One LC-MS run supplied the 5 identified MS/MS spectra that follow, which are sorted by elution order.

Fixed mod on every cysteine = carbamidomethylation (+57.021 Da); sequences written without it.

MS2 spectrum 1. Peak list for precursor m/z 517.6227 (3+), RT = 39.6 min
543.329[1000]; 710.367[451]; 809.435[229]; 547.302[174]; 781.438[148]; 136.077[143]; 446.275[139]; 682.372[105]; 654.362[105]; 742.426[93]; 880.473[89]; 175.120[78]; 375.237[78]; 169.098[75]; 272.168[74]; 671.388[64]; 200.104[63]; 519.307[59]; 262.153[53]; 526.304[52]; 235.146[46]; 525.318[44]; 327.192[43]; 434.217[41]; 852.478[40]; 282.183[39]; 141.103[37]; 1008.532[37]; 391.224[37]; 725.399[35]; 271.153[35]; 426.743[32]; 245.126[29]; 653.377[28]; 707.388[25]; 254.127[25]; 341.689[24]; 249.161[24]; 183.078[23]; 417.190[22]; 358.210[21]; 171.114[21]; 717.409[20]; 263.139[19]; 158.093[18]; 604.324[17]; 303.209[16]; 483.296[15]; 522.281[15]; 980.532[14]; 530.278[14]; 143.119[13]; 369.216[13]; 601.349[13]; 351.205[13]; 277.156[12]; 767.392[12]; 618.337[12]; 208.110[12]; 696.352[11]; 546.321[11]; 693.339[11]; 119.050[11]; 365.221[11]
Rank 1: NRYIYVAQPALSR (prob. 99%)
Mods: none
Mass error: +6.3 ppm
Assignments: 543.329: y5, 710.367: b5, 809.435: b6, 547.302: b4, 781.438: a6, 136.077: imm Y, 446.275: y4, 682.372: a5, 654.362: y6-NH3, 742.426: y7, 880.473: b7, 175.120: y1, 375.237: y3, 169.098: int. PA, 272.168: y5++, 671.388: y6, 200.104: int. AQ, 519.307: a4, 262.153: y2, 526.304: y5-NH3, 235.146: int. YV-CO, 525.318: y5-H2O, 327.192: y6-H2O++, 434.217: b3, 852.478: a7, 282.183: int. PAL, 141.103: int. PA-CO, 1008.532: b8, 725.399: y7-NH3, 271.153: b2, 245.126: y2-NH3, 653.377: y6-H2O, 254.127: b2-NH3, 249.161: int. YI-CO, 417.190: b3-NH3, 358.210: y3-NH3, 171.114: int. VA, 263.139: int. YV, 158.093: y1-NH3, 980.532: a8, 530.278: b4-NH3, 143.119: int. VA-CO, 369.216: int. PALS, 277.156: int. YI, 693.339: b5-NH3

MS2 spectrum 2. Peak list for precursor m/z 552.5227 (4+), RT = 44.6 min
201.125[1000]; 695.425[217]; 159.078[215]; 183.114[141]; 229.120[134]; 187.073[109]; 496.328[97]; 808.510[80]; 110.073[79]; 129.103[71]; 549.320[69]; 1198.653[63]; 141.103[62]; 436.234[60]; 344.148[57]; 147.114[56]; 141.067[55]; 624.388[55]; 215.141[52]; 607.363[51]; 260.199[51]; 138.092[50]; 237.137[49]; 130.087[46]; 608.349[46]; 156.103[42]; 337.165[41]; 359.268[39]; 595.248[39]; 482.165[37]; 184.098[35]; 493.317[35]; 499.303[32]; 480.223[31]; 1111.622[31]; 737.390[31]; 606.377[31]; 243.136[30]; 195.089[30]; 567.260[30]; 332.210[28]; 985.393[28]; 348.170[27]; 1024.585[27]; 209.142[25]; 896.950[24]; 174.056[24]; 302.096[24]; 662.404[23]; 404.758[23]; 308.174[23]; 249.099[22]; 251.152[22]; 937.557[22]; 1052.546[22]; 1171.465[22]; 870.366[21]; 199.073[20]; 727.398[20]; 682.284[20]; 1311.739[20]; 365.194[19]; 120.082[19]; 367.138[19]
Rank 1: DLDADGN(deam)GHLSSSELAQHVLK (prob. 99%)
Mods: deamidation on N7
Mass error: +5.2 ppm
Assignments: 201.125: a2, 695.425: y6, 159.078: int. DA-CO, 229.120: b2, 187.073: int. DA, 496.328: y4, 808.510: y7, 110.073: imm H, 129.103: y1-H2O, 1198.653: y11, 436.234: int. AQHV, 344.148: b3, 147.114: y1, 624.388: y5, 215.141: int. EL-CO, 607.363: y5-NH3, 260.199: y2, 237.137: int. HV, 130.087: y1-NH3, 337.165: int. AQH, 359.268: y3, 1111.622: y10, 243.136: int. EL, 195.089: int. GH, 1024.585: y9, 209.142: int. HV-CO, 896.950: y17++, 404.758: y7++, 308.174: int. GHL, 251.152: int. HL, 937.557: y8, 1311.739: y12, 365.194: int. QHV, 367.138: int. GN(deam)GH

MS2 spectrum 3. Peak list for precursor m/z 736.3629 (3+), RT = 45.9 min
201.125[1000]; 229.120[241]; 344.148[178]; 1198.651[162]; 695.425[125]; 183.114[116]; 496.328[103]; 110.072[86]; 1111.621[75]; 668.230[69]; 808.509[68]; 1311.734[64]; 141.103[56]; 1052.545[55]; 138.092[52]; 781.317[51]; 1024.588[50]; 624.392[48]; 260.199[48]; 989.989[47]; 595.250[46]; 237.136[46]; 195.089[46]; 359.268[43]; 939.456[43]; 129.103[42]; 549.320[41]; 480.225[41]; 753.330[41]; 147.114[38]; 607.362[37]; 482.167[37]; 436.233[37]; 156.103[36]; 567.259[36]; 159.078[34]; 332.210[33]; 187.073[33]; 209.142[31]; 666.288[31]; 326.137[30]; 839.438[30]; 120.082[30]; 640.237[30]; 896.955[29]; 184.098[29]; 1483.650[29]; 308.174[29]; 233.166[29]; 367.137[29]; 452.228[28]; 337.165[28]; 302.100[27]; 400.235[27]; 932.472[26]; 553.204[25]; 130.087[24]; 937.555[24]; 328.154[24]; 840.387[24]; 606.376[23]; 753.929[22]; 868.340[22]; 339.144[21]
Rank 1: DLDADGN(deam)GHLSSSELAQHVLK (prob. 99%)
Mods: deamidation on N7
Mass error: +7.5 ppm
Assignments: 201.125: a2, 229.120: b2, 344.148: b3, 1198.651: y11, 695.425: y6, 496.328: y4, 110.072: imm H, 1111.621: y10, 808.509: y7, 1311.734: y12, 1024.588: y9, 624.392: y5, 260.199: y2, 989.989: y19++, 237.136: int. HV, 195.089: int. GH, 359.268: y3, 129.103: y1-H2O, 147.114: y1, 607.362: y5-NH3, 436.233: int. AQHV, 159.078: int. DA-CO, 187.073: int. DA, 209.142: int. HV-CO, 326.137: b3-H2O, 839.438: y16++, 896.955: y17++, 308.174: int. GHL, 367.137: int. GN(deam)GH, 337.165: int. AQH, 302.100: int. DAD, 932.472: y18++, 130.087: y1-NH3, 937.555: y8

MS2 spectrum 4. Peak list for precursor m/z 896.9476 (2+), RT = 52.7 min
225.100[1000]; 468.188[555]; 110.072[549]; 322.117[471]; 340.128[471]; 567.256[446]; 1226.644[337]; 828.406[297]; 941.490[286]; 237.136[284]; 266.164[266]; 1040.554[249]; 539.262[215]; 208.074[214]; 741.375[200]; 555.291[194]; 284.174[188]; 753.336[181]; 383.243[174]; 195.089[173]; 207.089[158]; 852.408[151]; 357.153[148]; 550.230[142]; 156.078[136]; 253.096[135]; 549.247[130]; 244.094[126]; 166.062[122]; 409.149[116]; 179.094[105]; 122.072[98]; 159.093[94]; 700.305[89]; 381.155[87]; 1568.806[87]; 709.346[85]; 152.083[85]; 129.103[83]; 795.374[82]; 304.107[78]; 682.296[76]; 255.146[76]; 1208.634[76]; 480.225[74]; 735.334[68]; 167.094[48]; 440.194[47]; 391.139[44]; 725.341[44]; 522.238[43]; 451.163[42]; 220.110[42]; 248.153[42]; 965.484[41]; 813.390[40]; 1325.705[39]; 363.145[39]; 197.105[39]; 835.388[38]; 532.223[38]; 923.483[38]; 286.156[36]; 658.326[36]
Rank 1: SHDQVWVLSWGDVHK (prob. 99%)
Mods: none
Mass error: +6.3 ppm
Assignments: 225.100: b2, 468.188: b4, 110.072: imm H, 322.117: b3-H2O, 340.128: b3, 567.256: b5, 1226.644: y10, 828.406: y7, 941.490: y8, 237.136: int. VH, 266.164: y2-H2O, 1040.554: y9, 539.262: a5, 741.375: y6, 555.291: y5, 284.174: y2, 753.336: b6, 383.243: y3, 207.089: b2-H2O, 852.408: b7, 550.230: b5-NH3, 253.096: int. HD, 549.247: b5-H2O, 244.094: int. DQ, 159.093: imm W, 381.155: int. HDQ, 1568.806: y13, 129.103: y1-H2O, 1208.634: y10-H2O, 480.225: int. HDQV, 735.334: b6-H2O, 440.194: a4, 725.341: a6, 451.163: b4-NH3, 965.484: b8, 1325.705: y11, 197.105: a2, 835.388: b7-NH3, 923.483: y8-H2O, 286.156: int. VW

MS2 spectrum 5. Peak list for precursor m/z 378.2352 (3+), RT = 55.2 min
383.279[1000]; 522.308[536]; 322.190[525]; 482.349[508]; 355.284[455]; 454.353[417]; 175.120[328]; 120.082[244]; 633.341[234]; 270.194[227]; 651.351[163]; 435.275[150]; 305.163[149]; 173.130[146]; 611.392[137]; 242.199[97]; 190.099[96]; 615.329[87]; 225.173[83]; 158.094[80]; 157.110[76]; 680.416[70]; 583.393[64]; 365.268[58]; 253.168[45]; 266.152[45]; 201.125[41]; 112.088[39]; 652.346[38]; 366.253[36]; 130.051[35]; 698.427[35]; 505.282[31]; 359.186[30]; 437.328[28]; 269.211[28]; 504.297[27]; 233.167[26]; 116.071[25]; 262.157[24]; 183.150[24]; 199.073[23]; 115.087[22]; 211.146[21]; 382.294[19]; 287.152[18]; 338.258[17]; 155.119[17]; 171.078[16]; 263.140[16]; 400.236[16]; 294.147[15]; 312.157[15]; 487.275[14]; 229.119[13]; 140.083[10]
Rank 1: RLLVESLFR (prob. 99%)
Mods: none
Mass error: +6.5 ppm
Assignments: 383.279: b3, 522.308: y4, 322.190: y2, 482.349: b4, 355.284: a3, 454.353: a4, 175.120: y1, 120.082: imm F, 633.341: y5-H2O, 270.194: b2, 651.351: y5, 435.275: y3, 305.163: y2-NH3, 173.130: int. SL-CO, 611.392: b5, 242.199: a2, 158.094: y1-NH3, 157.110: y1-H2O, 680.416: b6-H2O, 583.393: a5, 365.268: b3-H2O, 253.168: b2-NH3, 201.125: int. SL, 112.088: imm R-NH3, 366.253: b3-NH3, 698.427: b6, 505.282: y4-NH3, 504.297: y4-H2O, 233.167: b4-NH3++, 229.119: int. VE

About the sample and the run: The origin of the sample is Homo sapiens. Cleavage enzyme: trypsin. Precursors were fragmented using HCD.